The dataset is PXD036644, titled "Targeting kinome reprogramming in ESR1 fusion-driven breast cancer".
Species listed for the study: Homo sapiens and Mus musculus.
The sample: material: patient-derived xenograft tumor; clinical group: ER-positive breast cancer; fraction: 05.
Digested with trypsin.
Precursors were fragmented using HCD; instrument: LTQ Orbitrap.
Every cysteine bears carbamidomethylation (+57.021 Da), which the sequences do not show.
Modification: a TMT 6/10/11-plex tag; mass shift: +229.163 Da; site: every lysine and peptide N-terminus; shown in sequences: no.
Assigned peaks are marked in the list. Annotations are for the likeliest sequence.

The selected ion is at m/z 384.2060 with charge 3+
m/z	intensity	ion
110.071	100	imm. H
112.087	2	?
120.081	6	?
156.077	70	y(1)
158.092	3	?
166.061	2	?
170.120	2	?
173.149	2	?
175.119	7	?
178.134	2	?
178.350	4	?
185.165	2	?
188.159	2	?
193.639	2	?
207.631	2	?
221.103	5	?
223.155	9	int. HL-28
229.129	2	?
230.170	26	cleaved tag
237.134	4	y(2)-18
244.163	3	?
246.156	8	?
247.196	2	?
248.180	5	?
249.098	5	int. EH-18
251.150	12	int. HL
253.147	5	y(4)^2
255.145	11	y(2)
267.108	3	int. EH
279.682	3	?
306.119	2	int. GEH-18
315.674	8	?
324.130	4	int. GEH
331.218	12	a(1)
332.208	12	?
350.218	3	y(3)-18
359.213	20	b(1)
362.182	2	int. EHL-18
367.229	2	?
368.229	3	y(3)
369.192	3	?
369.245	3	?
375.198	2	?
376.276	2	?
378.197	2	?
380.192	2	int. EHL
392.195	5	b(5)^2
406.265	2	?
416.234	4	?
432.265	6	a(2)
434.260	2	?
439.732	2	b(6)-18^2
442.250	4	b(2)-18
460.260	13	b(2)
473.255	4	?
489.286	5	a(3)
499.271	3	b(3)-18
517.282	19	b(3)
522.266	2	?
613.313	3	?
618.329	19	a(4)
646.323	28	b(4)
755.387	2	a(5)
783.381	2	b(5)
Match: ETGEHLVH, 0.99
PTMs: only the fixed ones
Molecular formula: C47[13C]4H80N13[15N]O16
Calculated monoisotopic mass: 1149.5981 Da
Precursor mass error: -1.7 ppm
Intensity explained: 78%
Bonds covered: 7 of 7
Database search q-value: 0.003
Neutral mass: 1149.596 Da
Cleavage: one end was not made by the enzyme
Residues whose order the peaks leave open: none